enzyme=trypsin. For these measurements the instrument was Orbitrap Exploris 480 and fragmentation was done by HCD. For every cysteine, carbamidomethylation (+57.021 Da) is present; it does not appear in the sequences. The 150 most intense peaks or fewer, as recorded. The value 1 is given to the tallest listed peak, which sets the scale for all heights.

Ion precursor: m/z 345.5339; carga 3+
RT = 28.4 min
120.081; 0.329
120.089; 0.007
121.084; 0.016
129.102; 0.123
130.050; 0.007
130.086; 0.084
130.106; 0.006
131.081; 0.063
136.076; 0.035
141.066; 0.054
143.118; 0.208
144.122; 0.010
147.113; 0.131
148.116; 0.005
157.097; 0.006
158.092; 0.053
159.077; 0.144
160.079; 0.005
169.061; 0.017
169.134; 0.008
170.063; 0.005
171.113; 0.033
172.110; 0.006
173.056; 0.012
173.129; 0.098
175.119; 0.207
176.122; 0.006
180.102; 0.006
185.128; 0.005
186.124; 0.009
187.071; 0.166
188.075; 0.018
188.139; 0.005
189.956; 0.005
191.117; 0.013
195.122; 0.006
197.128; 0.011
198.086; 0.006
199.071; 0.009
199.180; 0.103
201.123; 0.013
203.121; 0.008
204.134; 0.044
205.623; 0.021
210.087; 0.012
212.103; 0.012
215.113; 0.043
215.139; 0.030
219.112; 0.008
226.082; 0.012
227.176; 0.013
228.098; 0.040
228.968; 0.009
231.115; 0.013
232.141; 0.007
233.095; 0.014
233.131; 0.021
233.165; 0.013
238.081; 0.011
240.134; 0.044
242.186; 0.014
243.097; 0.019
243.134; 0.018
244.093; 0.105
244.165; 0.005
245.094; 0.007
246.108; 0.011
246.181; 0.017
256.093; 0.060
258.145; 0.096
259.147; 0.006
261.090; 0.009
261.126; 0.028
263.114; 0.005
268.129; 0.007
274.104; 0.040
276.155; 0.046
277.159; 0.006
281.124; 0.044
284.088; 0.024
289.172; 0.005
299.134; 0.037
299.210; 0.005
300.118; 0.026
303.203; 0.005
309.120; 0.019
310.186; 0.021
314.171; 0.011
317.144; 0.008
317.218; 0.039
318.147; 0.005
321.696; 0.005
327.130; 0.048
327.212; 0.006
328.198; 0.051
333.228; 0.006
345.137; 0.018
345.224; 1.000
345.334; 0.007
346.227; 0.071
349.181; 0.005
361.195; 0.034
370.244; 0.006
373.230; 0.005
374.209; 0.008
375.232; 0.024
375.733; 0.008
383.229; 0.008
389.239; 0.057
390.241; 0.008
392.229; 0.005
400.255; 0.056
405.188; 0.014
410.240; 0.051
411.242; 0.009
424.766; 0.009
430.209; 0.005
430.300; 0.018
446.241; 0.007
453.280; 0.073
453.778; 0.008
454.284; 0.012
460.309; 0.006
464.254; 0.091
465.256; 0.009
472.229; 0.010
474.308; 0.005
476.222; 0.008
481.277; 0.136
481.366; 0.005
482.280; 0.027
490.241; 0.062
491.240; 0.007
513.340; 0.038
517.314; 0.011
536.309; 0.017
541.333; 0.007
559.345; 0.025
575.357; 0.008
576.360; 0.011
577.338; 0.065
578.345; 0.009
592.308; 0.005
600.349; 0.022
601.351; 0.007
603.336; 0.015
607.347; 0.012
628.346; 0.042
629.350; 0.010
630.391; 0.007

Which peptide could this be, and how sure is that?
EGVK[+14.0157]AFLEK
Estimated confidence: good

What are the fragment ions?
120.08 -> immonium F; 121.08 -> immonium F isotope; 129.10 -> y1-H2O; 130.09 -> y1-NH3; 130.11 -> y1-H2O isotope; 147.11 -> y1; 148.12 -> y1 isotope; 159.08 -> a2; 160.08 -> a2 isotope; 169.06 -> b2-H2O; 170.06 -> b2-H2O isotope; 187.07 -> b2; 188.08 -> b2 isotope; 195.12 -> y3^2; 205.62 -> b4-H2O^2; 258.15 -> a3; 259.15 -> a3 isotope; 268.13 -> b3-H2O; 276.16 -> y2; 277.16 -> y2 isotope; 299.21 -> GVK[+14.0157] internal; 370.24 -> GVK[+14.0157]A internal; 375.23 -> y6^2; 375.73 -> y6^2 isotope; 389.24 -> y3; 390.24 -> y3 isotope; 410.24 -> b4-H2O; 411.24 -> b4-H2O isotope; 424.77 -> y7^2; 453.28 -> y8^2; 453.78 -> y8^2 isotope; 474.31 -> K[+14.0157]AFL internal; 481.28 -> b5-H2O; 482.28 -> b5-H2O isotope; 536.31 -> y4; 607.35 -> y5; 628.35 -> b6-H2O; 629.35 -> b6-H2O isotope

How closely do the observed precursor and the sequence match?
Against the calculated m/z of 345.5342, the error is -0.9 ppm.